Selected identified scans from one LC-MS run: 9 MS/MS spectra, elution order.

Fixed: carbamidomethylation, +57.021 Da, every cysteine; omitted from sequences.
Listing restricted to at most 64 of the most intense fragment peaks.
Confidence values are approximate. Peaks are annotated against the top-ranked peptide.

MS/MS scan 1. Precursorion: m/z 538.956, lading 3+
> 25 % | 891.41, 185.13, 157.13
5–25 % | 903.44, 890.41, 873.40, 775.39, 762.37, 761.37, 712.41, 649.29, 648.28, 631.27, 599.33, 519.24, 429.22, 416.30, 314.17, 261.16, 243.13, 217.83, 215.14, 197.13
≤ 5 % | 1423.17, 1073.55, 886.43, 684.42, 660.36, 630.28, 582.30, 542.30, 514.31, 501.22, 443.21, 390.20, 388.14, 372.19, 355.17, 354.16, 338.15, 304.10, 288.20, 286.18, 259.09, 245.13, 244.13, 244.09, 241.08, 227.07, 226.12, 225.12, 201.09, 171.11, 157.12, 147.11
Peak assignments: {"147.11": "y1+", "416.30": "y3+", "429.22": "b4+", "542.30": "b5+", "582.30": "b6-NH3+", "599.33": "b6+", "660.36": "y5+", "684.42": "a7+", "712.41": "b7+", "775.39": "y6+", "886.43": "y7-NH3+", "903.44": "y7+", "1073.55": "y9+"}
Putative peptide: RSGQLGLQDEDLRK
Probability correct: 99%
Modifications: none
Molecular formula: C66H115N23O24
Observed mass: 1613.846 Da
Looks chimeric with: AIEIEEENK, 2+, precursor 537.77. Ions: b2+ 185.13, y2+ 261.16, b3+ 314.17, y3+ 390.20, y4+ 519.24, y5+ 648.28, y7+ 890.41

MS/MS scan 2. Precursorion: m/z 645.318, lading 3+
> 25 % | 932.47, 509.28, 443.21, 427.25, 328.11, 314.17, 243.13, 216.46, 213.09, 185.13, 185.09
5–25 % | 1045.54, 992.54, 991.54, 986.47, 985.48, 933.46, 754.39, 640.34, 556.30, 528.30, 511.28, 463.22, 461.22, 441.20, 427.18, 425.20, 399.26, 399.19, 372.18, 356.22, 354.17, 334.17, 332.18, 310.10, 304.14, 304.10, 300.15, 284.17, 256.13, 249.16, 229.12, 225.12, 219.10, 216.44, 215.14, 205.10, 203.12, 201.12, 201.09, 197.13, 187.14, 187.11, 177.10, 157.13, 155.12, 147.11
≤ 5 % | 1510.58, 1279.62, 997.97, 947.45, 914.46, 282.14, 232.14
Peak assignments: {"147.11": "y1+", "185.09": "a2+", "213.09": "b2+", "282.14": "EVA-H2O internal", "284.17": "y2+", "300.15": "EVA internal", "310.10": "b3-H2O+", "328.11": "b3+", "334.17": "VAY internal", "399.19": "a4+", "427.18": "b4+", "441.20": "PDVE internal", "443.21": "DVEV internal", "463.22": "EVAY internal", "509.28": "y4+", "640.34": "y11++", "754.39": "y13++", "914.46": "y8-H2O+", "932.47": "y8+", "1045.54": "y9+"}
Putative peptide: DPDVEVAYIGTQHPQHK
Probability correct: 99%
Modifications: none
Molecular formula: C85H128N24O28
Observed mass: 1932.932 Da

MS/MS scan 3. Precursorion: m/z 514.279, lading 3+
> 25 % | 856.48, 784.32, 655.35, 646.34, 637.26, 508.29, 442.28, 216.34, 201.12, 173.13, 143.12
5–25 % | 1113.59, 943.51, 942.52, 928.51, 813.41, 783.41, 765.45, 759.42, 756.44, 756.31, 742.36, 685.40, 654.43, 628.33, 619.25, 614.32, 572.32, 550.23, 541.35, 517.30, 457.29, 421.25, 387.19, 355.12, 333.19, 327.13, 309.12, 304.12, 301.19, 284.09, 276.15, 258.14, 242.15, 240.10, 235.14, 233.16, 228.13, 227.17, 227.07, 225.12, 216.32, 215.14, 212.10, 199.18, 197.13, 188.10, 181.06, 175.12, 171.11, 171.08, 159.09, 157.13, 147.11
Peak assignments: {"147.11": "y1+", "159.09": "imm(W)", "173.13": "a2+", "201.12": "b2+", "301.19": "y3+", "457.29": "y4+", "572.32": "y5+", "614.32": "y11++", "685.40": "y6+", "756.44": "y7+", "942.52": "y8+", "1113.59": "y10+"}
Putative peptide: SIINGNWAIDRPGK
Probability correct: 99%
Modifications: none
Molecular formula: C68H109N21O20
Observed mass: 1539.815 Da

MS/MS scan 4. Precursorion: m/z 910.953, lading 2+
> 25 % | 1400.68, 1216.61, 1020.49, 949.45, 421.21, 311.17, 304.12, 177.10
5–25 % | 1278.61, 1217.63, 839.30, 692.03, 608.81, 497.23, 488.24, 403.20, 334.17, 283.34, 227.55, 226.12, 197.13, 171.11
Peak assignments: {"171.11": "GL internal", "197.13": "PV internal", "226.12": "PQ internal", "334.17": "b3+", "403.20": "b4-H2O+", "608.81": "y12++", "949.45": "y9+", "1020.49": "y10+", "1216.61": "y12+"}
Putative peptide: YGLSPSPVAPQMFGNAGK
Probability correct: 90%
Modifications: none
Molecular formula: C82H125N21O24S
Observed mass: 1819.891 Da

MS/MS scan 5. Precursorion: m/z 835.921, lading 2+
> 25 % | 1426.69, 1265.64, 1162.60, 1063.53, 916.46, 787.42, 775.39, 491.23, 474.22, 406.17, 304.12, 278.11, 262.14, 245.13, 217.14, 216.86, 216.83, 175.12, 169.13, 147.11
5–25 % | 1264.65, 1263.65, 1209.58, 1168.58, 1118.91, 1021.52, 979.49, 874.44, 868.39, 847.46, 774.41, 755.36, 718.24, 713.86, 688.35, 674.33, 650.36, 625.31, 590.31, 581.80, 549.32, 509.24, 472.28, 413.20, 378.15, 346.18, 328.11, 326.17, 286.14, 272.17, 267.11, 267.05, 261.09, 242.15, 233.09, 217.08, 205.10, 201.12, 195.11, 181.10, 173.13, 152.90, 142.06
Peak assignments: {"175.12": "y1+", "217.14": "a2+", "245.13": "b2+", "491.23": "b4-H2O+", "509.24": "b4+", "549.32": "y4+", "581.80": "y9++", "590.31": "b5-H2O+", "650.36": "y5+", "713.86": "y11++", "787.42": "y6+", "916.46": "y7+", "1063.53": "y8+", "1162.60": "y9+", "1263.65": "y10+", "1264.65": "y10+ iso1", "1426.69": "y11+"}
Putative peptide: IMYTVFEHTFQVR
Probability correct: 99%
Modifications: none
Molecular formula: C78H115N19O20S
Observed mass: 1669.827 Da

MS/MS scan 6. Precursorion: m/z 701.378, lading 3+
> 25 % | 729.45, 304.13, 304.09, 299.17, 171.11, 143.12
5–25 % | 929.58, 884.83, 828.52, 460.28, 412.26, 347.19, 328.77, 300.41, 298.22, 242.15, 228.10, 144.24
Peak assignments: {"143.12": "a2+", "171.11": "b2+", "242.15": "QL internal", "298.22": "LLA internal", "299.17": "b3+", "347.19": "y3+", "412.26": "b4+", "460.28": "y4+", "729.45": "y7+", "828.52": "y8+", "929.58": "y9+"}
Putative peptide: AVQLTQAMDTNTVGVLLAEK
Probability correct: 90%
Modifications: none
Molecular formula: C90H156N24O31S
Observed mass: 2101.112 Da

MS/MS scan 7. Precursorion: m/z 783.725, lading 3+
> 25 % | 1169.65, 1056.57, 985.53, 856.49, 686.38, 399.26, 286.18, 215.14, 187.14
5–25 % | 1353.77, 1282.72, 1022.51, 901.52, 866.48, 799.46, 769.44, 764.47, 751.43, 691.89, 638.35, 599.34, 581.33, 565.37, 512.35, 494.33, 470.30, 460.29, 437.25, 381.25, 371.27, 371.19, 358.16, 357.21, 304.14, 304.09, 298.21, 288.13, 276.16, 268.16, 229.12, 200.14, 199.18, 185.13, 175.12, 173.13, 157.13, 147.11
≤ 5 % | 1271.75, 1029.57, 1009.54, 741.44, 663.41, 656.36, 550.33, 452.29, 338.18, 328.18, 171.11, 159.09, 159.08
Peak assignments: {"159.08": "b2+", "159.09": "imm(W)", "175.12": "y1+", "288.13": "b3-H2O+", "338.18": "y2+", "437.25": "y3+", "550.33": "y4+", "663.41": "y5+", "691.89": "y11-NH3++", "764.47": "y6+", "901.52": "y7+", "1022.51": "y16++", "1029.57": "y8+"}
Putative peptide: GTFSDQQWEQLQHTLLVYR
Probability correct: 90%
Modifications: none
Molecular formula: C106H157N29O32
Observed mass: 2348.153 Da
Looks chimeric with: TIAIIAEGIPEALTR, 2+, precursor 784.46. Ions: b2+ 215.14, y2+ 276.16, b3+ 286.18, b4+ 399.26, y4+ 460.29, b5+ 512.35, y6+ 686.38, b8+ 769.44, y7+ 799.46, y8+ 856.49, y9+ 985.53, y10+ 1056.57, y11+ 1169.65, y13+ 1353.77

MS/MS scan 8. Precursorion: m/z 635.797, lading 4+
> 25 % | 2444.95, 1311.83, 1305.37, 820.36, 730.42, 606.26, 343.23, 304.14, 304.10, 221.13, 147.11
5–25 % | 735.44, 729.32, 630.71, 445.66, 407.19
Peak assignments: {"147.11": "y1+", "407.19": "y3+", "606.26": "b5+", "730.42": "y6+", "820.36": "b7+"}
Putative peptide: NYRGDVDMSEVEHFMPILMEK
Probability correct: 90%
Modifications: none
Molecular formula: C110H170N28O35S3
Observed mass: 2539.159 Da

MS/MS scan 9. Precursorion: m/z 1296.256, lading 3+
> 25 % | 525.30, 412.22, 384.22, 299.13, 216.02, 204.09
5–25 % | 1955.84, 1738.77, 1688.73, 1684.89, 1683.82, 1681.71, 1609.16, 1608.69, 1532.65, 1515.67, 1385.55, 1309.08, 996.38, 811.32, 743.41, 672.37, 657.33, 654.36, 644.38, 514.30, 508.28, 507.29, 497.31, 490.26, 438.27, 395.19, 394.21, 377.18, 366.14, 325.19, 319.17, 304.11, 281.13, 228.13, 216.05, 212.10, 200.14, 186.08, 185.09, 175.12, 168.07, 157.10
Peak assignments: {"157.10": "a2+", "175.12": "y1+", "185.09": "b2+", "200.14": "NI-CO internal", "212.10": "PN internal", "228.13": "NI internal", "281.13": "b3-H2O+", "299.13": "b3+", "319.17": "y3+", "325.19": "PNI internal", "384.22": "a4+", "394.21": "b4-H2O+", "395.19": "b4-NH3+", "412.22": "b4+", "438.27": "PNII internal", "497.31": "a5+", "507.29": "b5-H2O+", "508.28": "b5-NH3+", "525.30": "b5+", "644.38": "a6+", "654.36": "b6-H2O+", "672.37": "b6+", "743.41": "b7+", "811.32": "y7+", "1385.55": "y12+", "1532.65": "y13+", "1681.71": "y30++", "1688.73": "y15+"}
Putative peptide: SPNIIFADADLDYAVEQAHQGVFFNQGQCCTAGSR
Probability correct: 90%
Modifications: only the fixed ones
Molecular formula: C167H248N48O56S2
Observed mass: 3885.746 Da

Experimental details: Sample source (organism): Bos taurus. The study asks how an enhanced plane of nutrition in early life affects the anterior pituitary proteome of heifer calves. Calves were fed a high or moderate plane of nutrition from 3 to 21 weeks of age. Anterior pituitary tissue was then harvested for label-free proteomics. Frozen pituitary tissue was bead-homogenised and the protein extracted, then digested with the PreOmics iST kit. Label-free LC-MS/MS used an M-Class UPLC coupled to a Q Exactive HF-X in random order. Proteins were quantified with MaxQuant. Sample details: material: anterior pituitary; time: 21 weeks of age. The digestion used trypsin. Tandem mass spectra were obtained by HCD.